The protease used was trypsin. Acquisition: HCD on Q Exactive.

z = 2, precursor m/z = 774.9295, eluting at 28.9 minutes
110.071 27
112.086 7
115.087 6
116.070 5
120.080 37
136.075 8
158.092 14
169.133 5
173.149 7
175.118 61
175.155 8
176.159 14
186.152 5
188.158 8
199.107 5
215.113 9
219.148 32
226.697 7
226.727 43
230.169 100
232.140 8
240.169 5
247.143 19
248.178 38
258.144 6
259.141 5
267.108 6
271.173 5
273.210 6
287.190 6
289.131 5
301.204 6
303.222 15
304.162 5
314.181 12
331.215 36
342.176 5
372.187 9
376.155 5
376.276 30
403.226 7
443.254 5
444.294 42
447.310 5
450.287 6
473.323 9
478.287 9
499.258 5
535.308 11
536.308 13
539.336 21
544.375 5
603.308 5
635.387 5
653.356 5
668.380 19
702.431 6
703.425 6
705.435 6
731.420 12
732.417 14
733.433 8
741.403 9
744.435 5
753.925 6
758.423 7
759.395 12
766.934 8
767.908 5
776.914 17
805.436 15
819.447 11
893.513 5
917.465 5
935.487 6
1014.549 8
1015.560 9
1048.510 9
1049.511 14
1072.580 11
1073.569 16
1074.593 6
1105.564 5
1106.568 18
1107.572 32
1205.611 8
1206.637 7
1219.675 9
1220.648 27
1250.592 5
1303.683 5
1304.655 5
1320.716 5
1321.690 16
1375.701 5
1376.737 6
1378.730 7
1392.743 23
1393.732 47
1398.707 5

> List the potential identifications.
1. [+229.1629]-TFGPVSTADIVGR, confident, 99%

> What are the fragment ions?
whole tag 230.169, y1 175.118, y4 444.294, imm F 120.080, b1 331.215, a1 303.222, y1-NH3 158.092, y11(2+) 536.308, b5 731.420, y3-NH3 314.181, b3 535.308, b2 478.287, y2-NH3 215.113, y10 13C 1015.560, y10 1014.549, y2 232.140, imm R-NH3 112.086, a2 450.287, a5 703.425, y10-NH3(2+) 499.258, b9 1105.564